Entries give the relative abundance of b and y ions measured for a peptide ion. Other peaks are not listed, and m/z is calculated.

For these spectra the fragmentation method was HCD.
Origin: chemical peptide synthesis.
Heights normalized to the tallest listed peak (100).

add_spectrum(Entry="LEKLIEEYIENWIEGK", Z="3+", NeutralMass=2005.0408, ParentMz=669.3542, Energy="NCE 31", data=[
    (147.113, 7, "y1"),
    (204.134, 32, "y2"),
    (243.134, 15, "b2"),
    (316.674, 4, "y5²⁺"),
    (333.177, 27, "y3"),
    (371.229, 8, "b3"),
    (428.245, 10, "b7²⁺"),
    (446.261, 26, "y4"),
    (484.313, 10, "b4"),
    (509.776, 7, "b8²⁺"),
    (597.397, 9, "b5"),
    (632.340, 16, "y5"),
    (726.440, 11, "b6"),
    (746.383, 60, "y6"),
    (855.482, 43, "b7"),
    (875.426, 100, "y7"),
    (882.464, 9, "y14²⁺"),
    (988.510, 35, "y8"),
    (1018.546, 58, "b8"),
    (1151.573, 9, "y9")
])

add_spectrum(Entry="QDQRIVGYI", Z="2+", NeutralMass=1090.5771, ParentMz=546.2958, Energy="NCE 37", data=[
    (132.102, 91, "y1"),
    (244.093, 12, "b2"),
    (264.630, 12, "b4²⁺"),
    (295.165, 32, "y2"),
    (480.749, 14, "b8²⁺"),
    (528.253, 43, "b4"),
    (641.337, 25, "b5"),
    (740.405, 25, "b6"),
    (797.426, 100, "b7"),
    (848.499, 36, "y7"),
    (960.490, 17, "b8"),
    (963.526, 21, "y8")
])

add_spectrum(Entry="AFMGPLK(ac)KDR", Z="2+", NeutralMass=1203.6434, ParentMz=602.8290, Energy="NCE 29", data=[
    (175.119, 17, "y1"),
    (219.113, 48, "b2"),
    (290.146, 5, "y2"),
    (350.153, 4, "b3"),
    (399.745, 29, "y6²⁺"),
    (407.175, 5, "b4"),
    (418.241, 11, "y3"),
    (428.256, 63, "y7²⁺"),
    (493.776, 100, "y8²⁺"),
    (567.310, 35, "y9²⁺"),
    (588.346, 11, "y4"),
    (701.430, 4, "y5"),
    (787.417, 2, "b7"),
    (798.483, 40, "y6"),
    (855.505, 80, "y7"),
    (986.545, 54, "y8"),
    (1030.539, 6, "b9")
])

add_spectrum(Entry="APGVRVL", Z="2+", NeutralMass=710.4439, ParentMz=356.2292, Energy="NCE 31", data=[
    (132.102, 2, "y1"),
    (169.097, 3, "b2"),
    (320.711, 40, "y6²⁺"),
    (387.271, 5, "y3"),
    (486.340, 9, "y4"),
    (543.361, 100, "y5"),
    (640.414, 16, "y6")
])

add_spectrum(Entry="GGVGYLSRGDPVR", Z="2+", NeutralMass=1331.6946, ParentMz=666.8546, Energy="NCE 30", data=[
    (136.074, 2, "immonium Y"),
    (175.119, 15, "y1"),
    (271.140, 1, "b4"),
    (371.240, 100, "y3"),
    (434.203, 1, "b5"),
    (543.289, 2, "y5"),
    (790.421, 1, "b8"),
    (962.469, 81, "b10"),
    (1158.590, 4, "b12")
])

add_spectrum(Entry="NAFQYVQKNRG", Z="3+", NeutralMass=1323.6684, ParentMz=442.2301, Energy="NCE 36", data=[
    (186.087, 13, "b2"),
    (232.140, 8, "y2"),
    (237.643, 2, "y4²⁺"),
    (301.672, 4, "y5²⁺"),
    (333.156, 3, "b3"),
    (346.183, 42, "y3"),
    (351.206, 11, "y6²⁺"),
    (432.738, 18, "y7²⁺"),
    (474.278, 68, "y4"),
    (496.767, 6, "y8²⁺"),
    (570.301, 5, "y9²⁺"),
    (602.337, 100, "y5"),
    (605.820, 3, "y10²⁺"),
    (625.325, 1, "b10²⁺"),
    (701.405, 72, "y6"),
    (864.469, 67, "y7"),
    (992.527, 11, "y8")
])

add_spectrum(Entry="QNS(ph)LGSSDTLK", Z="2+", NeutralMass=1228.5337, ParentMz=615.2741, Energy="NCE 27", data=[
    (147.113, 24, "y1"),
    (243.109, 8, "b2"),
    (260.197, 8, "y2"),
    (361.245, 6, "y3"),
    (476.271, 9, "y4"),
    (563.304, 14, "y5"),
    (650.336, 21, "y6"),
    (707.357, 100, "y7"),
    (820.441, 14, "y8"),
    (987.439, 12, "y9"),
    (1101.482, 13, "y10")
])

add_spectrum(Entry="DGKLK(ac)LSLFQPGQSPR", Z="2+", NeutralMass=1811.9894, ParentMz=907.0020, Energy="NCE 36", data=[
    (272.172, 7, "y2"),
    (301.151, 14, "b3"),
    (359.204, 5, "y3"),
    (414.235, 38, "b4"),
    (584.340, 17, "b5"),
    (641.337, 67, "y6"),
    (769.395, 17, "y7"),
    (784.456, 4, "b7"),
    (916.464, 36, "y8"),
    (1029.548, 27, "y9"),
    (1116.580, 100, "y10"),
    (1229.664, 88, "y11"),
    (1399.769, 58, "y12"),
    (1512.853, 27, "y13")
])

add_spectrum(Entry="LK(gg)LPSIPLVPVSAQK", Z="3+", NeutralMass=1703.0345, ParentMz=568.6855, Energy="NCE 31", data=[
    (147.113, 2, "y1"),
    (275.171, 2, "y2"),
    (315.184, 22, "y6²⁺"),
    (346.208, 2, "y3"),
    (356.229, 3, "b2"),
    (364.719, 3, "y7²⁺"),
    (383.745, 2, "b6²⁺"),
    (432.271, 16, "b7²⁺"),
    (433.241, 9, "y4"),
    (469.313, 6, "b3"),
    (469.787, 23, "y9²⁺"),
    (488.813, 2, "b8²⁺"),
    (532.309, 4, "y5"),
    (566.366, 1, "b4"),
    (629.362, 100, "y6"),
    (653.398, 17, "b5"),
    (728.430, 19, "y7"),
    (766.482, 52, "b6"),
    (841.514, 7, "y8"),
    (938.567, 18, "y9"),
    (976.619, 11, "b8"),
    (1075.687, 3, "b9")
])

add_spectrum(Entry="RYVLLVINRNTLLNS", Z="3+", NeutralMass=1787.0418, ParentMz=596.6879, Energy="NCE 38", data=[
    (106.050, 27, "y1"),
    (220.093, 40, "y2"),
    (320.172, 4, "b2"),
    (333.177, 3, "y3"),
    (419.240, 13, "b3"),
    (532.324, 48, "b4"),
    (564.356, 15, "b9²⁺"),
    (621.378, 27, "b10²⁺"),
    (645.408, 75, "b5"),
    (671.901, 100, "b11²⁺"),
    (728.443, 95, "b12²⁺"),
    (744.477, 35, "b6"),
    (784.985, 40, "b13²⁺"),
    (842.007, 13, "b14²⁺"),
    (857.561, 12, "b7"),
    (931.496, 6, "y8"),
    (971.604, 4, "b8"),
    (1044.580, 5, "y9")
])